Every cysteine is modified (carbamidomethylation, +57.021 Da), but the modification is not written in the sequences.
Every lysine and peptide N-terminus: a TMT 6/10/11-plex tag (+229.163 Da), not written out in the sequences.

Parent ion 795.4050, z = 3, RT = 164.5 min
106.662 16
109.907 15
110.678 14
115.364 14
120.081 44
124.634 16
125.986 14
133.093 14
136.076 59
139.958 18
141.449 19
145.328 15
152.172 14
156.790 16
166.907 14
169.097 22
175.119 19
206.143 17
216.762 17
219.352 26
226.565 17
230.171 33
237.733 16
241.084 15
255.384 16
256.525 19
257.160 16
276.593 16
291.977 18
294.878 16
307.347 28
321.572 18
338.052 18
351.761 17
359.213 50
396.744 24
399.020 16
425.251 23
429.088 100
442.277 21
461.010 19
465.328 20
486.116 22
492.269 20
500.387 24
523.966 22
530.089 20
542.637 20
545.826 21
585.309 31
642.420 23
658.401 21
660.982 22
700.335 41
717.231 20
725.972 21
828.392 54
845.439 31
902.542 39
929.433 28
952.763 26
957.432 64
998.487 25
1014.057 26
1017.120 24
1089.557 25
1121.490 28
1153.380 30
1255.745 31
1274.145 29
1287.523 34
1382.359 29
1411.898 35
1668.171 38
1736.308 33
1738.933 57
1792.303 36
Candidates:
1. EPEDQEYFSQFVTLPAVR	high
Formula: C106[13C]4H163N24[15N]O34; Theoretical neutral mass: 2383.1899 Da; Mass error: +1.4 ppm; Explained intensity: 25%; Bond coverage: 8 of 17; Protein match: Probable serine carboxypeptidase CPVL (A0A3Q2E5B4); Residues whose order the peaks leave open: P2-E3, Y7-Q10, F11-L14, P15-V17
Peak identities: 957.432: b6; 136.076: imm(Y); 828.392: b5; 359.213: b1; 120.081: imm(F); 700.335: b4; 902.542: y8; 230.171: intact tag; 585.309: b3; 425.251: y4-NH3; 442.277: y4; 175.119: y1; 257.160: y2-NH3

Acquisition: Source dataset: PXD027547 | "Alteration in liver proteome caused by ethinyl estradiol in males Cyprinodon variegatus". Taxon: Cyprinodon variegatus. Digestion was done with trypsin. What were the spectra measured on? LTQ Orbitrap Elite.